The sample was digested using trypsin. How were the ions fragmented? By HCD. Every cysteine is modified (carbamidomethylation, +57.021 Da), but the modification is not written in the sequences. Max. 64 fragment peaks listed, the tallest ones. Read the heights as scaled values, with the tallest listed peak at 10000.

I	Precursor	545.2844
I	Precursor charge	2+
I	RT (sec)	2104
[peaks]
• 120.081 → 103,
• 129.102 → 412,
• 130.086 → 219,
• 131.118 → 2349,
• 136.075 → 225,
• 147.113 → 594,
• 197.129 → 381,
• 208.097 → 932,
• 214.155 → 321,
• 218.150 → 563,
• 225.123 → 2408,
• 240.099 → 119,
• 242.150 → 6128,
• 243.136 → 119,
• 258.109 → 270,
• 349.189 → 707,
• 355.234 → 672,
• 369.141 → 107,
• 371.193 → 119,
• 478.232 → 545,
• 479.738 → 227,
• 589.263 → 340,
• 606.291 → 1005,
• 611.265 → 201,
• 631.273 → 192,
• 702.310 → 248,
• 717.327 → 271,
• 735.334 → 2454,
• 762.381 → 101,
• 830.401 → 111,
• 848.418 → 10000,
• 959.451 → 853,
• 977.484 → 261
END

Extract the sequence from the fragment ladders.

The precursor m/z of 545.2844 at charge 2+ translates to a neutral mass of 1088.554 Da.

y ladder from the C-terminus, baseline water + proton = 19.018:
y1 147.113: +128.095 = K
y2 218.150: +71.037 = A
y3 349.189: +131.039 = M
y4 478.232: +129.043 = E
y5 606.291: +128.059 = Q
y6 735.334: +129.043 = E
y7 848.418: +113.084 = L/I
MH+ minus the last y ion: 241.14 = possibly L/I + Q

From the N-terminus, the b series, with one proton (1.007) as its origin:
b2 242.150: +241.143 = possibly L/I + Q
b3 355.234: +113.084 = L/I

Result: <241.143>LEQEMAK, incomplete where a mass is shown. L stands for leucine or isoleucine, which have the same mass.

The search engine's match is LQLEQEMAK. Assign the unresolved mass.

241.143: LQ, 241.143 by calculation
Whole peptide: calculated 1088.554 Da, measured 1088.554.

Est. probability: 99%
Fragment assignments: 848.418 is y7, 242.150 is b2, 735.334 is y6, 225.123 is b2-17, 606.291 is y5, 959.451 is y8-17, 349.189 is y3, 355.234 is b3, 147.113 is y1, 218.150 is y2, 478.232 is y4, 129.102 is y1-18, 589.263 is y5-17, 214.155 is a2, 717.327 is y6-18, 258.109 is int. EQ, 479.738 is y8-18^2+, 130.086 is y1-17, 243.136 is int. LE, 240.099 is int. EQ-18, 371.193 is int. QLE, 830.401 is y7-18